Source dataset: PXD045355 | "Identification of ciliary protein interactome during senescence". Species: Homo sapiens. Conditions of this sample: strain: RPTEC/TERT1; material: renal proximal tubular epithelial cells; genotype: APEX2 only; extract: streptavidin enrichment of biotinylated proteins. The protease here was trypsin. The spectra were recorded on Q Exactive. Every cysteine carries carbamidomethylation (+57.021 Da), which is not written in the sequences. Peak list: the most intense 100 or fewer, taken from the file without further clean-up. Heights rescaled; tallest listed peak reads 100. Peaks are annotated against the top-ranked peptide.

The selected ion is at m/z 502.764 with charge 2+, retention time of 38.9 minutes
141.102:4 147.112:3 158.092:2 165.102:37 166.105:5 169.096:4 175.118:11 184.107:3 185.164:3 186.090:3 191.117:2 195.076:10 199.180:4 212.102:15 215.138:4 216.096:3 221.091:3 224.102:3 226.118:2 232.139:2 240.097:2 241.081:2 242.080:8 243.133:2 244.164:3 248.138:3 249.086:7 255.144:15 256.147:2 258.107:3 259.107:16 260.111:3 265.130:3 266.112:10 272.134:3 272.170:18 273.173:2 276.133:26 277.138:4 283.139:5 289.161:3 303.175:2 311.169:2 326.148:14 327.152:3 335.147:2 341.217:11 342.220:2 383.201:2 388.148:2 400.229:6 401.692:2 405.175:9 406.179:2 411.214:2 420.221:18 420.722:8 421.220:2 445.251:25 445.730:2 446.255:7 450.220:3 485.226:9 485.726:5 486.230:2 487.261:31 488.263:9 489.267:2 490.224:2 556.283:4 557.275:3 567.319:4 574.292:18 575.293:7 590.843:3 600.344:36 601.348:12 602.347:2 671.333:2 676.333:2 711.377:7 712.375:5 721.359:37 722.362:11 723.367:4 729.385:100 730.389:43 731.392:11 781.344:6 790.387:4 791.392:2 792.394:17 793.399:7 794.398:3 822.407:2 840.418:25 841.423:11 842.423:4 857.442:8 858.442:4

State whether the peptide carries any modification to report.
No.

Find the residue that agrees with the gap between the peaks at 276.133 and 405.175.
Subtraction gives 129.042, which matches the residue mass of glutamate (E) (129.043).

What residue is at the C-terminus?
Arginine (R)

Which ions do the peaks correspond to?
175.118 y1, 272.170 y2, 400.229 y3, 487.261 y4, 600.344 y5, 729.385 y6, 857.442 y7, 276.133 b2, 405.175 b3, 158.092 y1-NH3, 255.144 y2-NH3, 383.201 y3-NH3, 711.377 y6-H2O, 840.418 y7-NH3, 420.221 y7-H2O^2, 259.107 b2-NH3, 388.148 b3-NH3, 248.138 a2, 215.138 int. EL-CO, 216.096 int. SQ, 226.118 int. QP, 240.097 int. QE-H2O, 243.133 int. EL, 258.107 int. QE, 256.147 y2-NH3 13C, 260.111 b2-NH3 13C, 273.173 y2 13C, 277.138 b2 13C, 406.179 b3 13C, 420.722 y7-H2O^2 13C, 421.220 y7-H2O^2 13C2, 488.263 y4 13C, 489.267 y4 13C2, 601.348 y5 13C, 602.347 y5 13C2, 712.375 y6-H2O 13C, 730.389 y6 13C, 731.392 y6 13C2, 841.423 y7-NH3 13C, 842.423 y7-NH3 13C2, 858.442 y7 13C

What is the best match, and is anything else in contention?
FQELSQPR - 99%
Probable co-eluting peptide: NPAFEGVNR [z=2] - 212.102 b2, 283.139 b3, 289.161 y2, 445.251 y4, 574.292 y5, 721.359 y6, 792.394 y7